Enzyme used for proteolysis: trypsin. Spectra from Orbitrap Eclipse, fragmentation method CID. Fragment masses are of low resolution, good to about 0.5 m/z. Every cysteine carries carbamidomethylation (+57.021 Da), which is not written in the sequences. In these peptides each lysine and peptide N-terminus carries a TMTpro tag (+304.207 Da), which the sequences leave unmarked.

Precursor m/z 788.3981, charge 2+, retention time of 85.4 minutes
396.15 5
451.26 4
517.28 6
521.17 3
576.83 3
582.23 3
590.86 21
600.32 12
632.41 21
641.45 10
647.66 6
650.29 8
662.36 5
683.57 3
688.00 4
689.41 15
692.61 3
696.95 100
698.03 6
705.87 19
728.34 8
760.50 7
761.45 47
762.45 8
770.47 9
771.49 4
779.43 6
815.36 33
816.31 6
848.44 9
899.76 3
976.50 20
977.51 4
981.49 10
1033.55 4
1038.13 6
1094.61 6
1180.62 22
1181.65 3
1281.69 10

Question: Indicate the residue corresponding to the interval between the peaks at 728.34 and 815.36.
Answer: Measured gap 87.02 versus residue mass 87.03: a match to serine (S).

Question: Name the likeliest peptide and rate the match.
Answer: EDLVSQGFTEF
Posterior probability: 99%

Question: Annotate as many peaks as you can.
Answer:
- 396.15: y3
- 600.32: y5
- 728.34: y6
- 815.36: y7
- 662.36: b3
- 761.45: b4
- 848.44: b5
- 976.50: b6
- 1033.55: b7
- 1180.62: b8
- 1281.69: b9
- 582.23: y5-H2O
- 521.17: a2
- 779.43: precursor-H2O 2+
- 762.45: b4 isotope
- 816.31: y7 isotope
- 977.51: b6 isotope
- 1181.65: b8 isotope

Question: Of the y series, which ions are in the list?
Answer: y3, y5, y6 and y7.

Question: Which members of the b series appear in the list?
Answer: b3, b4, b5, b6, b7, b8 and b9.